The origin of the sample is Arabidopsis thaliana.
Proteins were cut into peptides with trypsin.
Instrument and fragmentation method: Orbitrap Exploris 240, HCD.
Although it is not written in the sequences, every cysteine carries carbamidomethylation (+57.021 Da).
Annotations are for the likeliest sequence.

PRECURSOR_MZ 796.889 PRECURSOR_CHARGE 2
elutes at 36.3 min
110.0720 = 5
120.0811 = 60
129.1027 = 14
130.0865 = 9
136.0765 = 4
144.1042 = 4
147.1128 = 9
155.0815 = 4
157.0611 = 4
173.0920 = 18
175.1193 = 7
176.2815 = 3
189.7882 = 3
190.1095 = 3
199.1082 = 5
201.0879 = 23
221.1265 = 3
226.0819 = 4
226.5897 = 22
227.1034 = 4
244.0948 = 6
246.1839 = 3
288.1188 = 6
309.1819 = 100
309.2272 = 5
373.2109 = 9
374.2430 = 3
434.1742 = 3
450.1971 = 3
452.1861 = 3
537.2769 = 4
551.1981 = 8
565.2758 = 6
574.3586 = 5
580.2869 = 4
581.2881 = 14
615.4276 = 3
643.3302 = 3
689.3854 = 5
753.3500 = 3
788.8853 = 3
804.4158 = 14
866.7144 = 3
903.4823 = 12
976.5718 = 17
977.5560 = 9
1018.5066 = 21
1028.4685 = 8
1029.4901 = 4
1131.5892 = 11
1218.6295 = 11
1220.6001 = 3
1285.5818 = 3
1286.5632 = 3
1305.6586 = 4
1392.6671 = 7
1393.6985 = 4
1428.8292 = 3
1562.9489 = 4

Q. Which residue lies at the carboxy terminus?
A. K = lysine.

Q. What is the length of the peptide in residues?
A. The peptide has 15 residues.

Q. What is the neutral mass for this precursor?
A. 1591.763 Da, where the mass equals 2 times (m/z − 1.00728).

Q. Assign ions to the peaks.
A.
129.1027: y1-H2O
130.0865: y1-NH3
147.1128: y1
173.0920: a2
201.0879: b2
246.1839: y2
288.1188: b3
374.2430: y3
574.3586: y5
689.3854: y6
804.4158: y7
903.4823: y8
1018.5066: y9
1131.5892: y10
1218.6295: y11
1305.6586: y12
1392.6671: y13

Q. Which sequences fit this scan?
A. AESSSLDVDDSLQVK
Est. probability: 99%
Competing matches: none

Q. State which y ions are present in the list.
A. y1, y2, y3, y5, y6, y7, y8, y9, y10, y11, y12 and y13.

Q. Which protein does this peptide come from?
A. Probable methyltransferase PMT21 (ERD3, Q94II3), residues 52 to 66 (other genes whose proteins hold it: 1).

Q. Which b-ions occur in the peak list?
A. b2 and b3.